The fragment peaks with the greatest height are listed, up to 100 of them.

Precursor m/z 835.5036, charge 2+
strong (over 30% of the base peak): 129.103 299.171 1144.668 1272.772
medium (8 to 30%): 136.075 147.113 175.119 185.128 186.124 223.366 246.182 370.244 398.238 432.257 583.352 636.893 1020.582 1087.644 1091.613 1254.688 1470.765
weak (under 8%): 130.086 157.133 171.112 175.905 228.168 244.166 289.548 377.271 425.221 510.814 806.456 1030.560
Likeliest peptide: ALNVKGPLNIQYLVK (99%)
Calculated monoisotopic mass: 1668.9927 Da; Error: -0.0 ppm; Share of listed intensity explained: 79%; Neutral mass: 1668.993 Da; Residues whose order the peaks leave open: A1-L2, P7-I10, Q11-L13
Fragment matches: y1-H2O (129.10); b3 (299.17); y10 (1144.67); y11 (1272.77); b2 (185.13); a4 (370.24); y1 (147.11); immonium Y (136.08); b6 (583.35); y9 (1087.64); y11 2+ (636.89); b4 (398.24); y2 (246.18); internal KG (186.12); a2 (157.13); y1-NH3 (130.09); b10 2+ (510.81); y2-H2O (228.17)

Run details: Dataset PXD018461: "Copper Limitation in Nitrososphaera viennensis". The sample was sourced from Nitrososphaera viennensis EN76. Biomass filtered, bead-beating lysis, TRIzol protein extraction, methanol/acetone wash, in-solution Lys-C/trypsin digestion, desalting; 0.5 µg peptides on EASY-Spray C18, label-free DDA HCD on Q Exactive Plus. Experimental condition: strain: EN76; material: cells; treatment: copper limitation (TETA chelator); time: 13 days; extract: TRIzol protein extract. The digesting enzyme was trypsin. The measurements were made on Q Exactive Plus. Fragments with a clear isotope pattern were recalculated as singly charged ions.